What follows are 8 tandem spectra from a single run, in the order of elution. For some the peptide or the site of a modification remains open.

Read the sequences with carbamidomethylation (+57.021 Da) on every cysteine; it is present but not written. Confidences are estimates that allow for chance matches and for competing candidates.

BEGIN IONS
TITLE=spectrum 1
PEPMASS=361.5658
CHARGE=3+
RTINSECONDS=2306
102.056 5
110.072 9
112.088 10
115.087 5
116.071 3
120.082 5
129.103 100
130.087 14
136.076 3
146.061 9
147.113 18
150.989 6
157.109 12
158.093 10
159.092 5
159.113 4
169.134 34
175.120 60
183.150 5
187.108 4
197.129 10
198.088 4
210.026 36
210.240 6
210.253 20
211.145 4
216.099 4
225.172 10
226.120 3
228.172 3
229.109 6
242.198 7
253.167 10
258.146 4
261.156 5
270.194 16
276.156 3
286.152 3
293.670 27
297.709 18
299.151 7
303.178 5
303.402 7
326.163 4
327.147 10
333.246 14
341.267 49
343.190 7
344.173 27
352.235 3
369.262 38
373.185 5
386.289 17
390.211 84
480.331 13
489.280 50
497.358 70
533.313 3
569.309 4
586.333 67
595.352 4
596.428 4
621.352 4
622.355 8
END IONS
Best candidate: RLVKPVSQR
Est. probability: 0.99
Modified residues: none
Molecular formula: C47H87N17O12
Error: +3.3 ppm
Protein: EG:63B12.11 protein (EG:63B12.11, O97419)
Precursor neutral mass: 1081.676 Da
Marked peaks: 112.088 R-NH3 immonium, 157.109 y1-H2O, 158.093 y1-NH3, 159.113 int VS-CO, 169.134 int PV-CO, 175.120 y1, 187.108 int VS, 197.129 int PV, 198.088 int SQ-H2O, 216.099 int SQ, 228.172 int VK, 242.198 a2, 253.167 b2-NH3, 270.194 b2, 286.152 y2-NH3, 293.670 y5²⁺, 297.709 b5²⁺, 303.178 y2, 341.267 a3, 352.235 b3-NH3, 369.262 b3, 373.185 y3-NH3, 390.211 y3, 480.331 b4-NH3, 489.280 y4, 497.358 b4, 569.309 y5-NH3, 586.333 y5

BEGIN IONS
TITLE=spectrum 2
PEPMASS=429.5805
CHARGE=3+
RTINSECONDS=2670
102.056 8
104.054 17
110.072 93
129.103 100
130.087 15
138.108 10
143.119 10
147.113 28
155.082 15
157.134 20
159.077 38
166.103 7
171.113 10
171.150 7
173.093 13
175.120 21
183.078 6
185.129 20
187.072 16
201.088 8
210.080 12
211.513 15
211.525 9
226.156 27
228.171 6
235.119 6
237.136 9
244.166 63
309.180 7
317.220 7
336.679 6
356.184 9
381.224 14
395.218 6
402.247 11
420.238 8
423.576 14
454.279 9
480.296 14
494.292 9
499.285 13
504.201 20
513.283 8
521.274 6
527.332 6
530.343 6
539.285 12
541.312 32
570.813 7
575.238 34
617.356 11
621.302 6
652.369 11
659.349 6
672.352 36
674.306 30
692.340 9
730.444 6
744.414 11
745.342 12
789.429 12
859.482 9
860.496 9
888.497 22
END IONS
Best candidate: EAVKEIHVHPK
Est. probability: 0.99
Modified residues: none
Molecular formula: C58H95N17O16
Error: +4.2 ppm
Precursor neutral mass: 1285.720 Da
Marked peaks: 102.056 a1, 110.072 H immonium, 129.103 y1-H2O, 130.087 y1-NH3, 147.113 y1, 173.093 a2, 183.078 b2-H2O, 201.088 b2, 226.156 y2-H2O, 244.166 y2, 309.180 y5²⁺, 381.224 y3, 395.218 b7-H2O²⁺, 423.576 p-H2O³⁺, 480.296 y4, 494.292 y8²⁺, 513.283 b9-H2O²⁺, 539.285 b5-H2O, 570.813 b10²⁺, 617.356 y5, 652.369 b6-H2O, 730.444 y6, 789.429 b7-H2O, 859.482 y7, 888.497 b8-H2O
Looks chimeric with: DAMSHGLK/2 at m/z 429.71, with 187.072 b2, 317.220 y3, 454.279 y4, 541.312 y5, 672.352 y6

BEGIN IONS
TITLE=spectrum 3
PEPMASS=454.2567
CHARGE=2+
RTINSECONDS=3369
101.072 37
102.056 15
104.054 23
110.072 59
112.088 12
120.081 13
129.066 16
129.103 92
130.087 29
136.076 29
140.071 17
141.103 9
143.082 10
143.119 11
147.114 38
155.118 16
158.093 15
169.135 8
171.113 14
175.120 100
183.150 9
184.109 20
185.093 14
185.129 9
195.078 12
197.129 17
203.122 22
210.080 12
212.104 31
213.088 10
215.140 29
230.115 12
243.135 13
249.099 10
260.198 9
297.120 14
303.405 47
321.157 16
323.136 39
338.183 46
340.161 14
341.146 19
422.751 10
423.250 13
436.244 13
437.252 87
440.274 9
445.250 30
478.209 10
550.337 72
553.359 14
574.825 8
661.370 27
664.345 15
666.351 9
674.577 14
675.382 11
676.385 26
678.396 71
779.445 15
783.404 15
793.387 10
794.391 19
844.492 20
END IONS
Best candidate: QTQIVYR
Est. probability: 0.99
Modified residues: none
Molecular formula: C40H66N12O12
Error: +7.2 ppm
Protein: LD38503p (Dmel\CG4942, Q9VST8)
Precursor neutral mass: 906.499 Da
Marked peaks: 101.072 a1, 112.088 R-NH3 immonium, 136.076 Y immonium, 158.093 y1-NH3, 175.120 y1, 212.104 b2-H2O, 213.088 b2-NH3, 230.115 b2, 321.157 y2-NH3, 338.183 y2, 340.161 b3-H2O, 341.146 b3-NH3, 437.252 y3, 445.250 p-H2O²⁺, 550.337 y4, 661.370 y5-NH3, 678.396 y5, 779.445 y6

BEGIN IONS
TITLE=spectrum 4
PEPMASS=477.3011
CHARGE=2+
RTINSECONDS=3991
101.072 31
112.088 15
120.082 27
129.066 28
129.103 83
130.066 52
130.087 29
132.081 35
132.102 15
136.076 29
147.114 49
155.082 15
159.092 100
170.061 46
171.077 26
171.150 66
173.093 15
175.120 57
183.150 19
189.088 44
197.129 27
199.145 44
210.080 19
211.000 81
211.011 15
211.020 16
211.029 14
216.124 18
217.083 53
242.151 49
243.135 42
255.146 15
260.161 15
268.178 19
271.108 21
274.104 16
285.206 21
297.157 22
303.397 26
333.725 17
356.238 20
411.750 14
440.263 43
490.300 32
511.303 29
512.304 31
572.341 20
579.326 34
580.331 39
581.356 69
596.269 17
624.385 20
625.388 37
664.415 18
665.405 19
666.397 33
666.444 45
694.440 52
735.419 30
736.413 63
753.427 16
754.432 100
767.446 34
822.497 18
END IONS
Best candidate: KRPAQIQL
Est. probability: 0.90
Modified residues: none
Molecular formula: C42H76N14O11
Error: +6.1 ppm
Protein: Adenylate kinase 2 (Ak2, Q9U915)
Precursor neutral mass: 952.588 Da
Marked peaks: 101.072 Q immonium, 112.088 R-NH3 immonium, 132.102 y1, 242.151 y2-H2O, 243.135 y2-NH3, 260.161 y2, 268.178 b2-NH3, 285.206 b2, 411.750 b7²⁺, 572.341 y5, 581.356 b5, 666.444 a6, 694.440 b6, 822.497 b7

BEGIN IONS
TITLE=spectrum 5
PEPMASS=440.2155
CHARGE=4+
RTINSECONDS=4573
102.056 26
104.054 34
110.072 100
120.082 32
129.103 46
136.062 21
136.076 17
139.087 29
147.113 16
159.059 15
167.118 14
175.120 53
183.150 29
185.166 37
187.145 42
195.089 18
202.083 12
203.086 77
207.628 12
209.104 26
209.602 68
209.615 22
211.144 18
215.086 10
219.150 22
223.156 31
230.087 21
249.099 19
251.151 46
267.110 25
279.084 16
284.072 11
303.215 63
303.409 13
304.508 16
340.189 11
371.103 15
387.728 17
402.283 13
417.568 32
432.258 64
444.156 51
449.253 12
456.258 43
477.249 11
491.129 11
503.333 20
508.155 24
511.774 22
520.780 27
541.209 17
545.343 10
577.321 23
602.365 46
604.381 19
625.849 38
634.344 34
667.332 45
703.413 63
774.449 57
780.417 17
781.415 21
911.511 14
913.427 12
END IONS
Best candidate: M[Oxidation]MNDPLEHATGIEKR
Est. probability: 0.50
Next best: MM[Oxidation]NDPLEHATGIEKR - 0.45
Protein: RH49324p (COX5B, Q86NN8)
Precursor neutral mass: 1756.833 Da
Marked peaks for the first candidate: 102.056 E immonium, 104.054 M immonium, 110.072 H immonium, 175.120 y1, 183.150 int PL-CO, 207.628 y3-H2O²⁺, 209.104 int HA, 211.144 int PL, 215.086 b2-CH4SO, 249.099 int EH-H2O, 267.110 int EH, 279.084 b2, 303.215 y2, 304.508 y8³⁺, 340.189 int PLE, 387.728 y7²⁺, 417.568 y11³⁺, 432.258 y3, 444.156 b4-CH4SO, 456.258 y8²⁺, 477.249 int PLEH, 491.129 b4-NH3, 508.155 b4, 511.774 y9-H2O²⁺, 520.780 y9²⁺, 541.209 b5-CH4SO, 545.343 y4, 577.321 y10²⁺, 602.365 y5, 625.849 y11²⁺, 703.413 y6, 774.449 y7, 911.511 y8
Looks chimeric with: HLPTLTHDELTTVRK/4 at m/z 441.00, with 147.113 y1, 251.151 b2, 402.283 y3, 449.253 b4, 503.333 y4, 604.381 y5

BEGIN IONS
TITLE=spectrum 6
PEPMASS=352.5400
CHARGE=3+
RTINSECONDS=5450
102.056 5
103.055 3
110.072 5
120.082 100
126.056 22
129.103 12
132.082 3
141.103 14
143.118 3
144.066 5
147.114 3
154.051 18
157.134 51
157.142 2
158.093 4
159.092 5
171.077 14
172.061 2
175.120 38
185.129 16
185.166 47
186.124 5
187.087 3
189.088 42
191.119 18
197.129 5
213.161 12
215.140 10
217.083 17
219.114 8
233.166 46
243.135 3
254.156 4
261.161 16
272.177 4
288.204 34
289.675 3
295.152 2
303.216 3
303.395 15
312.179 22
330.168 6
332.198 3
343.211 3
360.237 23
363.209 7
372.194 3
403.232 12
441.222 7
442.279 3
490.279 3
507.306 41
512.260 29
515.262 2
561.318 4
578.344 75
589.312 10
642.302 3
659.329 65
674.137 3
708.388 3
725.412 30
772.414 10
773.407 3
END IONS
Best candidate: ALVIFAEHR
Est. probability: 0.99
Modified residues: none
Molecular formula: C49H78N14O12
Error: +5.5 ppm
Precursor neutral mass: 1054.598 Da
Marked peaks: 102.056 E immonium, 110.072 H immonium, 120.082 F immonium, 157.134 a2, 158.093 y1-NH3, 175.120 y1, 185.129 b2, 295.152 y2-NH3, 312.179 y2, 330.168 y5²⁺, 332.198 int IFA, 441.222 y3, 512.260 y4, 642.302 y5-NH3, 659.329 y5, 772.414 y6
Looks chimeric with: SELFAFGKR/3 at m/z 352.19, with 217.083 b2, 303.216 y2, 360.237 y3, 507.306 y4, 578.344 y5, 725.412 y6

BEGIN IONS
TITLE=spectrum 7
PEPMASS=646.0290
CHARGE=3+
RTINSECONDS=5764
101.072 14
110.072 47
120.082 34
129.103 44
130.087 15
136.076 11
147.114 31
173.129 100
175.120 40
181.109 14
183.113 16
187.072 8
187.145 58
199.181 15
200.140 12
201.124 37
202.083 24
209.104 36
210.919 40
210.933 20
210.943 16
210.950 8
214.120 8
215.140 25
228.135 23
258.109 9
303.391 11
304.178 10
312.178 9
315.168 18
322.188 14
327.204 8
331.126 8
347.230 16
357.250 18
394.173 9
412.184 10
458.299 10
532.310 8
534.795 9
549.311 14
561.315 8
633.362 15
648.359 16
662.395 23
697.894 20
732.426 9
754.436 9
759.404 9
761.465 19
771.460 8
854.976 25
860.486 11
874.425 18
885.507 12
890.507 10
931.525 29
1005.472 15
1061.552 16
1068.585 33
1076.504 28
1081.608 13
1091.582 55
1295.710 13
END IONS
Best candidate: AGVSNLVNIHAQVTGQSIK
Est. probability: 0.99
Modified residues: none
Molecular formula: C83H142N26O27
Error: +5.9 ppm
Protein: Tryptophan--tRNA ligase, mitochondrial (TrpRS-m, Q9VVL8)
Precursor neutral mass: 1935.065 Da
Marked peaks: 101.072 a2, 110.072 H immonium, 129.103 y1-H2O, 130.087 y1-NH3, 147.114 y1, 200.140 a3, 228.135 b3, 315.168 b4, 322.188 int IHA, 327.204 int NLV, 347.230 y3, 412.184 b5-NH3, 532.310 y5, 534.795 y10²⁺, 633.362 y6, 648.359 y12²⁺, 697.894 y13²⁺, 732.426 y7, 754.436 y14²⁺, 854.976 y16²⁺, 860.486 y8, 931.525 y9, 1068.585 y10, 1295.710 y12
Looks chimeric with: TVSNEVIAMTVK/2 at m/z 646.35, with 201.124 b2, 549.311 y5, 662.395 y6, 761.465 y7, 890.507 y8, 1091.582 y10

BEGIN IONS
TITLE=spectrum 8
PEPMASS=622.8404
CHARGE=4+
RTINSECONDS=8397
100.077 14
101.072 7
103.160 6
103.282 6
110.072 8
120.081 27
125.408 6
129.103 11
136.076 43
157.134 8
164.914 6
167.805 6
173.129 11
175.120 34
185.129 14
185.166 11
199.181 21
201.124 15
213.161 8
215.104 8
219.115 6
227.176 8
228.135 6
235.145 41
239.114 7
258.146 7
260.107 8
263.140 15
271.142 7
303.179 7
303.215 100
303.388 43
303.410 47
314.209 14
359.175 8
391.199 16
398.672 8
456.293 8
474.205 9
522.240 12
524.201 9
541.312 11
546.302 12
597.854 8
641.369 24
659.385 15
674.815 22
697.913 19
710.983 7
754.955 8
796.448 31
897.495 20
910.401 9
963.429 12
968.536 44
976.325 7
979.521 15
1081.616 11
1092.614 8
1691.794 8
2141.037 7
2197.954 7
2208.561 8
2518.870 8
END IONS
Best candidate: YVQMVDSSAIISLIATHLQDKR
Est. probability: 0.99
Modified residues: none
Molecular formula: C109H182N30O34S
Error: +6.8 ppm
Protein: Su(P) protein (mPges2, O77287)
Precursor neutral mass: 2487.332 Da
Marked peaks: 101.072 Q immonium, 110.072 H immonium, 136.076 Y immonium, 157.134 int AI-CO, 173.129 int IS-CO, 175.120 y1, 185.129 int AI, 199.181 int II-CO, 201.124 int IS, 215.104 int VD, 227.176 int II, 228.135 int VQ, 235.145 a2, 239.114 int TH, 260.107 int QM, 263.140 b2, 303.215 y2, 314.209 int IIS, 359.175 int VQM, 391.199 b3, 474.205 int QMVD, 522.240 b4, 541.312 y9²⁺, 546.302 y4, 597.854 y10²⁺, 641.369 y11²⁺, 659.385 y5, 697.913 y12²⁺, 796.448 y6, 897.495 y7, 910.401 b8, 963.429 b9-H2O, 968.536 y8, 1081.616 y9

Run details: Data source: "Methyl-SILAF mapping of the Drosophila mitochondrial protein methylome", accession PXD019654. Sample source (organism): Drosophila melanogaster. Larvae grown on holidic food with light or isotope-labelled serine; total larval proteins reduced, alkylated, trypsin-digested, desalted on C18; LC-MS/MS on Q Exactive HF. Peptides were generated by digestion with trypsin. The spectra were recorded with HCD fragmentation.